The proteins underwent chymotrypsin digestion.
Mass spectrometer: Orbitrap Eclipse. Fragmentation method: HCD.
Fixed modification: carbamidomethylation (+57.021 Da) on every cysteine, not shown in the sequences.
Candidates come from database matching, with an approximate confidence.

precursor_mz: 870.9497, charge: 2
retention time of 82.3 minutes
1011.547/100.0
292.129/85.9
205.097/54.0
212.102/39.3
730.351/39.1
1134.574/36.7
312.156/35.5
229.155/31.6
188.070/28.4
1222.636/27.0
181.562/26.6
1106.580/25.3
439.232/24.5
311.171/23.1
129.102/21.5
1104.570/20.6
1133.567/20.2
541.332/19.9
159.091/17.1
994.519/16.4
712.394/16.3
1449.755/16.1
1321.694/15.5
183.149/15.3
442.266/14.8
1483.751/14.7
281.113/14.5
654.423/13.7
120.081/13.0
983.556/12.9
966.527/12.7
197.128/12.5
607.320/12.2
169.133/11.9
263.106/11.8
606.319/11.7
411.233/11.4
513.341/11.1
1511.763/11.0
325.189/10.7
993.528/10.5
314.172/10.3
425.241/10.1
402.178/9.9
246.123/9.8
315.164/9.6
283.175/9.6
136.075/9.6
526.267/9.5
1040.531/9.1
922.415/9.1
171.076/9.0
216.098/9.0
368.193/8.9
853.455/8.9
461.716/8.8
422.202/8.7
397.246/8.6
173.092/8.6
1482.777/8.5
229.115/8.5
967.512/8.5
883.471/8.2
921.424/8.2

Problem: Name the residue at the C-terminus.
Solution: Tryptophan, symbol W.

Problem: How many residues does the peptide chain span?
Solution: The peptide has 17 residues.

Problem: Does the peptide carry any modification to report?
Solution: No modification to report.

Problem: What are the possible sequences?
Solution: KVDVVLNDGAPNVGASW
Estimated confidence: 0.99

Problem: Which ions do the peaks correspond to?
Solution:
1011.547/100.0 [b10]
292.129/85.9 [y2]
205.097/54.0 [y1]
212.102/39.3 [none]
730.351/39.1 [y7]
1134.574/36.7 [none]
312.156/35.5 [none]
229.155/31.6 [none]
188.070/28.4 [none]
1222.636/27.0 [b12]
181.562/26.6 [none]
1106.580/25.3 [none]
439.232/24.5 [int PNVGA]
311.171/23.1 [int PNV]
129.102/21.5 [none]
1104.570/20.6 [none]
1133.567/20.2 [none]
541.332/19.9 [b5]
159.091/17.1 [immonium W]
994.519/16.4 [b10-NH3]
712.394/16.3 [none]
1449.755/16.1 [b15]
1321.694/15.5 [b13]
183.149/15.3 [none]
442.266/14.8 [b4]
1483.751/14.7 [none]
281.113/14.5 [none]
654.423/13.7 [b6]
120.081/13.0 [none]
983.556/12.9 [a10]
966.527/12.7 [none]
197.128/12.5 [none]
607.320/12.2 [none]
169.133/11.9 [none]
263.106/11.8 [none]
606.319/11.7 [none]
411.233/11.4 [none]
513.341/11.1 [a5]
1511.763/11.0 [none]
325.189/10.7 [b3-H2O]
993.528/10.5 [b10-H2O]
314.172/10.3 [int VDV]
425.241/10.1 [b4-NH3]
402.178/9.9 [y4-H2O]
246.123/9.8 [none]
315.164/9.6 [int VGAS]
283.175/9.6 [none]
136.075/9.6 [none]
526.267/9.5 [none]
1040.531/9.1 [none]
922.415/9.1 [none]
171.076/9.0 [none]
216.098/9.0 [int GAS]
368.193/8.9 [int PNVG]
853.455/8.9 [none]
461.716/8.8 [none]
422.202/8.7 [none]
397.246/8.6 [none]
173.092/8.6 [none]
1482.777/8.5 [none]
229.115/8.5 [none]
967.512/8.5 [none]
883.471/8.2 [b8]
921.424/8.2 [none]